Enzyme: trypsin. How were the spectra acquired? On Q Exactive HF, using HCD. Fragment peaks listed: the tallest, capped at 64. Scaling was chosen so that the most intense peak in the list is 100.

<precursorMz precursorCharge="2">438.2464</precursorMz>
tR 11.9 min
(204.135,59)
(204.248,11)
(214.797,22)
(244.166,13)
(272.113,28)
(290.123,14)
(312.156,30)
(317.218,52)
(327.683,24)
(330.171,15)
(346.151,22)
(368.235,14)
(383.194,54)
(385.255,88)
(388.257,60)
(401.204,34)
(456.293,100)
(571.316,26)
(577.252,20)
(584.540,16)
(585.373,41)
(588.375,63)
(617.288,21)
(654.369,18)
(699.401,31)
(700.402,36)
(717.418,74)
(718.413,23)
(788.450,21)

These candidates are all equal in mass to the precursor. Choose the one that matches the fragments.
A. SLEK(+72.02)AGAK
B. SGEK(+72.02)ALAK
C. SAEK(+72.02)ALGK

SAEK(+72.02)ALGK, option C.

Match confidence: highly likely, 90%
Ion assignments:
717.418  y6
588.375  y5
388.257  y4
204.135  y2
383.194  int(AEK(+72.02)-H2O)
317.218  y3
401.204  int(AEK(+72.02))
699.401  y6-H2O
327.683  b6-H2O++
788.450  y7